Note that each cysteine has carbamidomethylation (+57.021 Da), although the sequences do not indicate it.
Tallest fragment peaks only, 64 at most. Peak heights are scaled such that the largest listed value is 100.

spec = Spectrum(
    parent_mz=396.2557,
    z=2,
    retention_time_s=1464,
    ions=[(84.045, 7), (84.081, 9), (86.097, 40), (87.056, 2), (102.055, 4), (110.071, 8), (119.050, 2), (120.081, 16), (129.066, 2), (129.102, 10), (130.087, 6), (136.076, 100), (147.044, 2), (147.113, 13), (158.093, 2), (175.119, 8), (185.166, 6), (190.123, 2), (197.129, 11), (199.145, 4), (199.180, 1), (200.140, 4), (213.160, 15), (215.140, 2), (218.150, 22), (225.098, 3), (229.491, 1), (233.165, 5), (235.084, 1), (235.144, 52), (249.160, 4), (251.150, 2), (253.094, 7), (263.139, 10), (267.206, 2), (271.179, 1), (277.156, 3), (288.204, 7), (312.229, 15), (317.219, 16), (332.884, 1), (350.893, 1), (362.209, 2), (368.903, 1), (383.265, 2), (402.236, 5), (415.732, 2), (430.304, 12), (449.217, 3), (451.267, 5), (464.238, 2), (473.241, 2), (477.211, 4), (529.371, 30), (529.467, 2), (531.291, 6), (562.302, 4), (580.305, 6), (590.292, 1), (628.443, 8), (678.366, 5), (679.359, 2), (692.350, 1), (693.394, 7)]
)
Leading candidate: YVVLVAK, probability 0.99
Molecular formula: C39H66N8O9 | Calculated mass: 790.4953 Da | Precursor error: +2.0 ppm | Intensity explained: 69% | Order not fixed by the main ion series: none
Annotation:
* 147.113 = y1
* 218.150 = y2
* 317.219 = y3
* 430.304 = y4
* 529.371 = y5
* 628.443 = y6
* 263.139 = b2
* 362.209 = b3
* 129.102 = y1-H2O
* 130.087 = y1-NH3
* 200.140 = y2-H2O
* 235.144 = a2
* 185.166 = int VL-CO
* 199.145 = int VV
* 213.160 = int VL
* 312.229 = int VVL
* 383.265 = int VLVA
* 84.081 = immonium K-NH3
* 86.097 = immonium L/I
* 136.076 = immonium Y

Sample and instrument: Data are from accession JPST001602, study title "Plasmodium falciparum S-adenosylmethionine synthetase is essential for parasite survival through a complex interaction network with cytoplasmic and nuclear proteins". Experimental condition: organism: Plasmodium falciparum; strain: NF54; extract: streptavidin pull-down of biotinylated proteins; method: nanoLC-MS/MS Orbitrap Exploris 480 DDA positive mode. Proteolysis was carried out with trypsin. For these spectra the fragmentation method was HCD.